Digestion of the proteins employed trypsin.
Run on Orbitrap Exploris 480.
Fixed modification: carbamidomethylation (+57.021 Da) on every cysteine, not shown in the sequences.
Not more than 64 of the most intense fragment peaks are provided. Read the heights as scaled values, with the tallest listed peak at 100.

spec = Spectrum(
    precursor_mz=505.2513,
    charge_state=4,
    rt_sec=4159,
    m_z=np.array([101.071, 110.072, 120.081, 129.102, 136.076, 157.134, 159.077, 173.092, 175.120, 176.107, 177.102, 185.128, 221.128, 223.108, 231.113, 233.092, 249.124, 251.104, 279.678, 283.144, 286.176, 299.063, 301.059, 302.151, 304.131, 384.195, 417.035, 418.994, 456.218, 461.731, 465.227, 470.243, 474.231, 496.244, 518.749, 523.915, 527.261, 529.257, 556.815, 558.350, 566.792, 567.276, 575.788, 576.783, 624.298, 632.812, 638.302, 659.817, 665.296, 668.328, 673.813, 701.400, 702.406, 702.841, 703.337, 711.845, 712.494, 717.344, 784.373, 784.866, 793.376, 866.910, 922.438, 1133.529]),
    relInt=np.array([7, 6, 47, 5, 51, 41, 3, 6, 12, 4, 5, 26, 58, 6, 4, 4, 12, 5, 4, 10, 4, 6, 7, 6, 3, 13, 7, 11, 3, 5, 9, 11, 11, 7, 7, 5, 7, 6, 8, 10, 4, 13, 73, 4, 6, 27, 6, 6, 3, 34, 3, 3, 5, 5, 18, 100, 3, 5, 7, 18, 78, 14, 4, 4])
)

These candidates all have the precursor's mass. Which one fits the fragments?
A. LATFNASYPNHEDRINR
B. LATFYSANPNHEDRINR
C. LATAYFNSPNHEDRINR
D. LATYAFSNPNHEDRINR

B - LATFYSANPNHEDRINR. Matching the b and y ions to the spectrum gives 13 for A, 16 for B, 11 for C and 13 for D.

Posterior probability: 99%
Peak assignments:
110.072 immonium H
120.081 immonium F
136.076 immonium Y
157.134 a2
159.077 internal SA
173.092 internal AT
175.120 y1
185.128 b2
221.128 internal TF-28
223.108 internal YS-28
231.113 internal TF-18
233.092 internal YS-18
249.124 internal TF
251.104 internal YS
279.678 y4(2+)
286.176 b3
384.195 y9(3+)
461.731 y7-17(2+)
470.243 y7(2+)
518.749 y8-17(2+)
527.261 y8(2+)
529.257 y13(3+)
558.350 y4
567.276 y9-17(2+)
575.788 y9(2+)
624.298 y10-17(2+)
632.812 y10(2+)
659.817 y11-17(2+)
668.328 y11(2+)
702.841 y12-18(2+)
703.337 y12-17(2+)
711.845 y12(2+)
784.373 y13-18(2+)
784.866 y13-17(2+)
793.376 y13(2+)
866.910 y14(2+)
922.438 b16(2+)